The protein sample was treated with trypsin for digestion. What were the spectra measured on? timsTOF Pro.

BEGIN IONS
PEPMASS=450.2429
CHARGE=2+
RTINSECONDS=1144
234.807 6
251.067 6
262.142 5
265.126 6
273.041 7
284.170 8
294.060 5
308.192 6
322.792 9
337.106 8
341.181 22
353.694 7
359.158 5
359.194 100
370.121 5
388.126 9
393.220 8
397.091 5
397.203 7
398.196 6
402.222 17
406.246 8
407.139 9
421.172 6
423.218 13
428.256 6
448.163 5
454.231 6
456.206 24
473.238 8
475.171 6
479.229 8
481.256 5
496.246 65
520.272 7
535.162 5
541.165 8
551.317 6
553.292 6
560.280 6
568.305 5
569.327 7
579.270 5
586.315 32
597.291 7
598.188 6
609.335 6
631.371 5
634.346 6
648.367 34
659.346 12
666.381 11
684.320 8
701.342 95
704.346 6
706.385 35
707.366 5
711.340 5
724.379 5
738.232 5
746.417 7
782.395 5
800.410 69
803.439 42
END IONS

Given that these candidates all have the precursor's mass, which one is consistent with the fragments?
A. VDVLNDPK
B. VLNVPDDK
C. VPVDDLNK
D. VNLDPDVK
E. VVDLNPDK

Choice E (VVDLNPDK). Matches among the b and y ions: 4 for A, 2 for B, 1 for C, 1 for D and 6 for E.

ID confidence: firm, 99%
Peak labels: 359.19: y3, 701.34: y6, 800.41: y7, 586.32: y5, 456.21: y4-NH3, 341.18: y3-H2O, 473.24: y4, 684.32: y6-NH3, 782.40: y7-H2O, 568.31: y5-H2O, 262.14: y2